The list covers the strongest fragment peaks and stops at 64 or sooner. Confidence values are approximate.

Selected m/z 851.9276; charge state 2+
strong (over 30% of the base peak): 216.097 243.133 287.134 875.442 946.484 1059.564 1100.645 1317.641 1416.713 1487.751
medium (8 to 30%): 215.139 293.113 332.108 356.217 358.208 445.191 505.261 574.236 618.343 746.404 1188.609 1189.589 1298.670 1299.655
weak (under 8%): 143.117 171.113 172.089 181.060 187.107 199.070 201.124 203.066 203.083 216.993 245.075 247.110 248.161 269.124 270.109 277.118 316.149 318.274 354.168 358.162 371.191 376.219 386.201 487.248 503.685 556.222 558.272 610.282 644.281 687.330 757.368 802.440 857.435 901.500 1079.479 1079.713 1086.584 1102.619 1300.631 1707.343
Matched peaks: 143.12 [int(AV-CO)], 171.11 [int(AV)], 199.07 [b2-NH3], 215.14 [int(EL-CO)], 216.10 [b2], 243.13 [int(EL)], 248.16 [y2], 269.12 [b3-H2O], 270.11 [b3-NH3], 287.13 [b3], 358.16 [int(VEE)], 358.21 [y3-H2O], 371.19 [int(EQL)], 376.22 [y3], 386.20 [b4], 487.25 [y4-H2O], 505.26 [y4], 618.34 [y5], 644.28 [b6], 746.40 [y6], 757.37 [b7], 857.44 [y7-H2O], 875.44 [y7], 946.48 [y8], 1059.56 [y9], 1188.61 [y10], 1299.66 [y11-H2O], 1300.63 [y11-NH3], 1317.64 [y11], 1416.71 [y12], 1487.75 [y13]
Top hit: SQAVEELAEQLEQTK
Confidence in the match: 99%
Modified residues: none | Elemental formula: C71H119N19O29 | Error: -0.9 ppm | Intensity explained: 76% | Bonds covered: 12 of 14 | Source protein: Myosin-9 (MYH9, P35579) | Protein positions: 1195-1209

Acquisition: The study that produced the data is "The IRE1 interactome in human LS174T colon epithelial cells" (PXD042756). organism=Homo sapiens. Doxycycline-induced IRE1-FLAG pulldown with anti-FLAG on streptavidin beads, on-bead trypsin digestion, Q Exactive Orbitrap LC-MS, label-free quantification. The sample: strain: LS174T; material: colon epithelial cell line. The enzyme used for digestion was trypsin. Analysis was carried out on Q Exactive. Peaks come from MaxQuant's processed lists, in which most multiply charged fragments are given as 1+.